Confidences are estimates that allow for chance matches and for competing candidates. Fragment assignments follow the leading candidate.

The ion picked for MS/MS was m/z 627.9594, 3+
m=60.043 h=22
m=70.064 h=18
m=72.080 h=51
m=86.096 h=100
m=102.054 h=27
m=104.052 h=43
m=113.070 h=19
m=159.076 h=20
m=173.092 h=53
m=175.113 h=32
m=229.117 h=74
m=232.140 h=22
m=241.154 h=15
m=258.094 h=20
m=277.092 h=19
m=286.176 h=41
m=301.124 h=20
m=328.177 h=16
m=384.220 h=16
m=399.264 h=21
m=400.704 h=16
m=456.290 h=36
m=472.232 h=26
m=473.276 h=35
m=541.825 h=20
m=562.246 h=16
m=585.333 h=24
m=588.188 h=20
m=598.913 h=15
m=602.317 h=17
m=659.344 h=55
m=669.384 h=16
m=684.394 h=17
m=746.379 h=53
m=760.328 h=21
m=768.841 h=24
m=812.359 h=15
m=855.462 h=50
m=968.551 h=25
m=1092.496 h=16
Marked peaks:
232.140 → y2
473.276 → y4
602.317 → y5
659.344 → y6
746.379 → y7
1092.496 → y11
229.117 → b2
400.704 → y8-NH3++
472.232 → y10-H2O++
768.841 → y15-H2O++
159.076 → int(SA)
60.043 → immonium S
70.064 → immonium P
72.080 → immonium V
86.096 → immonium L/I
102.054 → immonium E
104.052 → immonium M
Candidate peptides:
1) IDVPSDYMGSASGEIQGR 0.90
Mods: none
Molecular formula: C78H124N22O30S
Monoisotopic mass: 1880.8574 Da
Precursor mass error: -0.6 ppm
Backbone bonds with an ion: 7 of 17
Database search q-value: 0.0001
Taxon: Haloferax mediterranei
Residues the ladder does not order: I1-D2, V3-Y7, M8-A11, I15-Q16, G17-R18

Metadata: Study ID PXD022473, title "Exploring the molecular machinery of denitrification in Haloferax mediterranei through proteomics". The biological material was derived from Haloferax mediterranei ATCC 33500. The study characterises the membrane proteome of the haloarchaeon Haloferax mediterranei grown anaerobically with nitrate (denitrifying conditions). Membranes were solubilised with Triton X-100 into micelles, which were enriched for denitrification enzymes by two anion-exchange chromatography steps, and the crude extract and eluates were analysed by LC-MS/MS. Recorded for this sample: strain: R-4 (ATCC 33500); material: membrane fraction (detergent micelles); genotype: wild type; treatment: anaerobic with 50 mM nitrate (denitrifying); time: 6 days anaerobic incubation; medium: 20% salt water with 0.5% yeast extract; extract: Triton X-100 solubilised membrane proteins; method: reversed-phase peptide LC, positive ESI QTOF, Auto MS/MS. Peptides were generated by digestion with trypsin. The data were collected using CID fragmentation.